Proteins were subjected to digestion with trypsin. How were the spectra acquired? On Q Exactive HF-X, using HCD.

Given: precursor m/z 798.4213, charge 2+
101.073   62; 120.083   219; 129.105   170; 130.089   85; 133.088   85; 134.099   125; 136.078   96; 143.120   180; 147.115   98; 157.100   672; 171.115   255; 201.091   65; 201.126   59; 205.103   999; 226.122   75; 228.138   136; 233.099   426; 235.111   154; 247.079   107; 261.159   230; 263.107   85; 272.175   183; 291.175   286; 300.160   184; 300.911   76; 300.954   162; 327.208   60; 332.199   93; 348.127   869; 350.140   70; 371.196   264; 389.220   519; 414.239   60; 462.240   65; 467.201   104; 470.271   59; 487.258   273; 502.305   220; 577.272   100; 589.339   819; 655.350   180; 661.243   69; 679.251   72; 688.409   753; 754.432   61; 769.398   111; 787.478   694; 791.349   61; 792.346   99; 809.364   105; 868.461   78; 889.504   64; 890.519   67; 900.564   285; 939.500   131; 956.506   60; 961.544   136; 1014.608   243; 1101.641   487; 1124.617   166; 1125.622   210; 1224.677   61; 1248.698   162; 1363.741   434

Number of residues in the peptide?
Number of residues: 15.

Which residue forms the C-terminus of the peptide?
Lysine, i.e. K.

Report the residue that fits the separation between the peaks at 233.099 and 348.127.
The residue matching the gap of 115.028 is aspartate (D), residue mass 115.027.

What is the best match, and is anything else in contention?
TMDFSNLVVSLGANK 0.99

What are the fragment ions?
120.083: Imm-F; 129.105: y1-H2O; 130.089: y1-NH3; 143.120: internal-LG-CO; 147.115: y1; 171.115: internal-LG; 201.126: internal-SL; 205.103: a2; 233.099: b2; 235.111: internal-FS; 247.079: internal-MD; 261.159: y2; 263.107: internal-DF; 327.208: internal-NLV; 332.199: y3; 348.127: b3; 350.140: internal-DFS; 389.220: y4; 414.239: internal-SNLV; 462.240: internal-FSNL; 502.305: y5; 589.339: y6; 679.251: b6-NH3; 688.409: y7; 787.478: y8; 791.349: b7-H2O; 809.364: b7; 900.564: y9; 1014.608: y10; 1101.641: y11; 1363.741: y13
Probably co-isolated: VQSSVLNEVITDAVAVNPAPQDK (3+, m/z 798.77): 228.138: b2; 487.258: y4; 655.350: y6; 769.398: y7; 868.461: y8; 939.500: y9